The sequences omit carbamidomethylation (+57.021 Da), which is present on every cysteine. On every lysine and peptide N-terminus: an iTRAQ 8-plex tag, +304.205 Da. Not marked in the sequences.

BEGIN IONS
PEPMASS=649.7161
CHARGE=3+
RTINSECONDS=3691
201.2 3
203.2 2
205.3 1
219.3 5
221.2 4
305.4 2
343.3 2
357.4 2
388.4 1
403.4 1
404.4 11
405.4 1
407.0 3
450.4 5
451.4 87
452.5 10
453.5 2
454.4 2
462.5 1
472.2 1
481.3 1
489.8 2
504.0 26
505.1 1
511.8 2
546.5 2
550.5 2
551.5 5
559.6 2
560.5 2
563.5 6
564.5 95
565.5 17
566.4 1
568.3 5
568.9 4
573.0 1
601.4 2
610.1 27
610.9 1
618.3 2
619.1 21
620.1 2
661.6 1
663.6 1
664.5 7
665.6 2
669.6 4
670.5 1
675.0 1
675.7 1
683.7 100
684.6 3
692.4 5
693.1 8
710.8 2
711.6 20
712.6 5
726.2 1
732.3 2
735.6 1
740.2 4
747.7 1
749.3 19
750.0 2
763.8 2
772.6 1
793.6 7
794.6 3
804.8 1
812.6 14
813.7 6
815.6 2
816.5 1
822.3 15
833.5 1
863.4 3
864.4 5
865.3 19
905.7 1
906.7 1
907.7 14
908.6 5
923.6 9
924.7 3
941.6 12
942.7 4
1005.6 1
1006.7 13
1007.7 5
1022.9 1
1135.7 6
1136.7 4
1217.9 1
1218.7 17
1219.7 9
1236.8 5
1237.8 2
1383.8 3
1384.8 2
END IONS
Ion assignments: 451.4 is y1 +K; 564.5 is y2 +I; 711.6 is y3 +F; 812.6 is y4 +T; 407.0 is y4²⁺; 941.6 is y5 +E; 404.4 is b1 +V; 551.5 is b2 +F; 664.5 is b3 +L; 793.6 is b4 +E; 907.7 is b5 +N; 1006.7 is b6 +V; 504.0 is b6²⁺; 1135.7 is b7 +E; 1236.8 is b8 +T; 619.1 is b8²⁺; 1383.8 is b9 +F; 749.3 is b10²⁺ +I; 923.6 is y5-H2O; 1218.7 is b8-H2O; 610.1 is b8-H2O²⁺; 683.7 is b9-H2O²⁺; 740.2 is b10-H2O²⁺; 405.4 is b1 iso1; 452.5 is y1 iso1; 565.5 is y2 iso1; 665.6 is b3 iso1; 712.6 is y3 iso1; 813.7 is y4 iso1; 908.6 is b5 iso1; 924.7 is y5-H2O iso1; 942.7 is y5 iso1; 1007.7 is b6 iso1; 1136.7 is b7 iso1; 1219.7 is b8-H2O iso1; 1237.8 is b8 iso1; 1384.8 is b9 iso1
Best match: VFLENVETFIK - 99%
Precursor error: -3.8 ppm
Bond coverage: 10 of 10
Precursor neutral mass: 1946.126 Da
Stretches of unproven order: none

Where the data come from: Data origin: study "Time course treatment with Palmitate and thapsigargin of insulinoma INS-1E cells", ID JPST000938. The sample under study is from Rattus rattus. Sample conditions: material: INS-1E insulinoma cells; strain: INS-1E. The digesting enzyme was trypsin. Tandem mass spectra were obtained on LTQ Orbitrap Velos by means of CID fragmentation. Fragment m/z values are accurate only to about 0.5.